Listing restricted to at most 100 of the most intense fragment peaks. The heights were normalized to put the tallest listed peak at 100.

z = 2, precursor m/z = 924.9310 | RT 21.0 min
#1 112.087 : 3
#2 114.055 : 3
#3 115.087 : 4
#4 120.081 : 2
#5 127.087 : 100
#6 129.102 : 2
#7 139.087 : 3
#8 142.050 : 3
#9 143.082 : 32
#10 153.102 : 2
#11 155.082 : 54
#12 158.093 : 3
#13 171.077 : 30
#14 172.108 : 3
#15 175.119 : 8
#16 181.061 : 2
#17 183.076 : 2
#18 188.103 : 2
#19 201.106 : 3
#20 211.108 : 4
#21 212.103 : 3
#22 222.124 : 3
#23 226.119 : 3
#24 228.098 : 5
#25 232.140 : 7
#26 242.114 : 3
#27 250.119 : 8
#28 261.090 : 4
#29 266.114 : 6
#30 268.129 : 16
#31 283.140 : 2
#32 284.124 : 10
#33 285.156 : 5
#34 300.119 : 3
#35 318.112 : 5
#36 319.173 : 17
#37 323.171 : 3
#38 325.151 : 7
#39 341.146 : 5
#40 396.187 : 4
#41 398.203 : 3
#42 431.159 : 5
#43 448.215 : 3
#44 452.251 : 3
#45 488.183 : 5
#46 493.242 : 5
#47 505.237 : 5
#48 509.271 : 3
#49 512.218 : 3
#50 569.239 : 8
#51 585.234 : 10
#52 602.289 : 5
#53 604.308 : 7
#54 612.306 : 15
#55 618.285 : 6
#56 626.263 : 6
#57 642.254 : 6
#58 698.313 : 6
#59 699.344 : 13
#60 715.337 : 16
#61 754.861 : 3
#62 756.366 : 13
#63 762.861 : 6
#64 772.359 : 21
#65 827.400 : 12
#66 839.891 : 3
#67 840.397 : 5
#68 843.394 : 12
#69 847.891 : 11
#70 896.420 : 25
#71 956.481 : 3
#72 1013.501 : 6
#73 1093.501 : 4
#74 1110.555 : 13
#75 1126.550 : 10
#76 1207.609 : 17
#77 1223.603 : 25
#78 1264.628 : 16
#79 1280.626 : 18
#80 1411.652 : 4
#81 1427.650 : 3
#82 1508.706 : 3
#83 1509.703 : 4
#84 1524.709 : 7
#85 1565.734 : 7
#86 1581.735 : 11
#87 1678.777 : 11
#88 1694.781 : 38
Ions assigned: 127.087 is a2; 155.082 is b2; 1694.781 is y18; 143.082 is internal P[Oxidation]G-28; 171.077 is internal P[Oxidation]G; 896.420 is y19(2+); 1223.603 is y13; 772.359 is y8; 1280.626 is y14; 319.173 is y3; 715.337 is y7; 268.129 is b3; 612.306 is y13(2+); 843.394 is y9; 1581.735 is y17; 847.891 is y18(2+); 1126.550 is y12; 284.124 is internal P[Oxidation]GP[Oxidation]; 250.119 is b3-18; 175.119 is y1; 569.239 is b6; 325.151 is b4; 232.140 is y2; 1524.709 is y16; 1013.501 is y11; 618.285 is y6; 626.263 is b7; 762.861 is y16(2+); 698.313 is y7-17; 505.237 is y5; 211.108 is internal PP[Oxidation]; 512.218 is internal PP[Oxidation]GP[Oxidation]M; 452.251 is internal PP[Oxidation]GLA; 158.093 is y1-17; 448.215 is y4; 300.119 is internal P[Oxidation]GE; 226.119 is internal AGP; 509.271 is internal PP[Oxidation]GLAG; 112.087 is immonium R-17; 956.481 is y10
Top candidate: GPP[Oxidation]GP[Oxidation]MGPP[Oxidation]GLAGPP[Oxidation]GESGR, probability 30%; GPP[Oxidation]GPM[Oxidation]GPP[Oxidation]GLAGPP[Oxidation]GESGR, probability 25%
Too few site-determining ions to place the modification firmly.
Observed mass: 1847.847 Da

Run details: Sample origin: Homo sapiens. The proteins had been digested by trypsin. Instrument used: Q Exactive.